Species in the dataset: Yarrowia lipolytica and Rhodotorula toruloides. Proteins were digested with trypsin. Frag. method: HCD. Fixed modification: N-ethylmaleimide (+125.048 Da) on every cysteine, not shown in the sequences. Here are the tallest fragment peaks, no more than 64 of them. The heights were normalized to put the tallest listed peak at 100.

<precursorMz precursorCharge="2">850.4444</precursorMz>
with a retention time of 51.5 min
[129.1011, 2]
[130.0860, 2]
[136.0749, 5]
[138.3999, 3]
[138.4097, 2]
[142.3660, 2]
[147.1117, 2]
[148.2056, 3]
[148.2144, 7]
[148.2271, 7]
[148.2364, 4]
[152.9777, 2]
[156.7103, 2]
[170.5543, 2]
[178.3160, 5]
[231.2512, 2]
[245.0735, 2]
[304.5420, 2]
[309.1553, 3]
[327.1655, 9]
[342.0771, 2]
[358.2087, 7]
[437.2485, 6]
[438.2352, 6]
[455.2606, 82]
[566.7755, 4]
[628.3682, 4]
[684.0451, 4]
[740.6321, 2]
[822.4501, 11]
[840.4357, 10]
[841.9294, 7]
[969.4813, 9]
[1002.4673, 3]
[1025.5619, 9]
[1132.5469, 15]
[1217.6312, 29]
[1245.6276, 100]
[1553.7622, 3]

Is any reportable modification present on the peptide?
None.

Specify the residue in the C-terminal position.
Lysine [K].

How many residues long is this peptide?
It contains 14 residues.

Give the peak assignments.
y(1)-H2O: 129.1011
y(1)-NH3: 130.0860
imm. Y: 136.0749
y(1): 147.1117
int PPN: 309.1553
y(3): 358.2087
y(4)-H2O: 437.2485
y(4)-NH3: 438.2352
y(4): 455.2606
b(9)++: 566.7755
b(5): 628.3682
b(7): 840.4357
precursor-NH3++: 841.9294
b(8): 969.4813
b(9): 1132.5469
a(10): 1217.6312
b(10): 1245.6276
b(13): 1553.7622

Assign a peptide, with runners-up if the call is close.
RIVQMPDEYLPPNK
Certainty: 99%

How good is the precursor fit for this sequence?
By calculation the m/z is 850.4454, which means an error of -1.2 ppm.

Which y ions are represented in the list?
y1, y3 and y4.